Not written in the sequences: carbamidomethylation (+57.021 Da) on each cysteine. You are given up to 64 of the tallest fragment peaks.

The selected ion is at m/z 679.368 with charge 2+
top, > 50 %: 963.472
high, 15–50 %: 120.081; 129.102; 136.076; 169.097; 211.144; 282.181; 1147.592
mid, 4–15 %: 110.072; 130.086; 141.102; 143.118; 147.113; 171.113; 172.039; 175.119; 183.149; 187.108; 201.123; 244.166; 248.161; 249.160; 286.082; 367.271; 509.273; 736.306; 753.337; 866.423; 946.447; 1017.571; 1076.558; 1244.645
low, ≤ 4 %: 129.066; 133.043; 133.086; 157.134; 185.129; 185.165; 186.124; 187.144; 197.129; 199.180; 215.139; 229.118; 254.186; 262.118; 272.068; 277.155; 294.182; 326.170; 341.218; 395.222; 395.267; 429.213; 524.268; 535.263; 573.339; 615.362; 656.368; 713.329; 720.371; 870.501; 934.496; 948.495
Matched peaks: 175.119: y1+, 535.263: y4+, 753.337: y5+, 866.423: y6+, 963.472: y7+, 1076.558: y8+, 1147.592: y9+, 1244.645: y10+, 211.144: b2+, 282.181: b3+, 395.267: b4+, 736.306: y5-NH3+, 946.447: y7-NH3+, 183.149: a2+, 254.186: a3+, 367.271: a4+, 141.102: int PA-CO, 157.134: int AL-CO, 169.097: int PA, 185.129: int AL, 429.213: int PLW(diox), 133.043: imm(C(cam))
Matches:
1. IPALPLW(diox)TCVR - very likely, 90%
PTMs: dioxidation on W7
Share of listed intensity explained: 61%
Cleavages seen: 8 of 10
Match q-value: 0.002
Observed mass: 1356.721 Da

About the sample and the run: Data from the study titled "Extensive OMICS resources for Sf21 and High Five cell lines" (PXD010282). The study's record names Spodoptera frugiperda and Trichoplusia ni. Sample details: strain: Sf21; material: cells; extract: tryptic peptides, high pH reversed-phase prefractionated; method: MaxQuant Andromeda peak list, HCD FTMS. The proteins had been digested by trypsin. Fragment m/z values are singly charged equivalents where a charge could be assigned, and as recorded otherwise.